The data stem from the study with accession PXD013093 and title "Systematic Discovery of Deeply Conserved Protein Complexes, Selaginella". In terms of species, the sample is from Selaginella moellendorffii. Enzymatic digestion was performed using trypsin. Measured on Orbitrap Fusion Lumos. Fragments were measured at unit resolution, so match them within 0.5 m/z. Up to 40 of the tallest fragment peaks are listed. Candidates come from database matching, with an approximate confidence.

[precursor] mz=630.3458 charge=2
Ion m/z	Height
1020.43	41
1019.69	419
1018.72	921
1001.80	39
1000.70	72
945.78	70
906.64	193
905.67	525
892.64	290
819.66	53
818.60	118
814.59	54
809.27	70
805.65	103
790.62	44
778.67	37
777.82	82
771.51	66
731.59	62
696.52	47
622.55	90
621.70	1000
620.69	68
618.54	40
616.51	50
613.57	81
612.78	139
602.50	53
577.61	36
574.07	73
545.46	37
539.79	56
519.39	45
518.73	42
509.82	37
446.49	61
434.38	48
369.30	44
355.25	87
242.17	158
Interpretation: LQLSSDAVADLK (99%)
PTMs: none
Formula: C54H94N14O20
Monoisotopic mass: 1258.6769 Da
Error: +0.1 ppm
Share of listed intensity explained: 68%
Bond coverage: 7 of 11
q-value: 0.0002
Order not shown by the fragments: D6-A7, A9-K12
What each peak is:
mz,ion
446.49,y4
545.46,y5
731.59,y7
818.60,y8
905.67,y9
1018.72,y10
574.07,y11++
242.17,b2
355.25,b3
814.59,b8
621.70,precursor-H2O++
819.66,y8 iso1
906.64,y9 iso1
1019.69,y10 iso1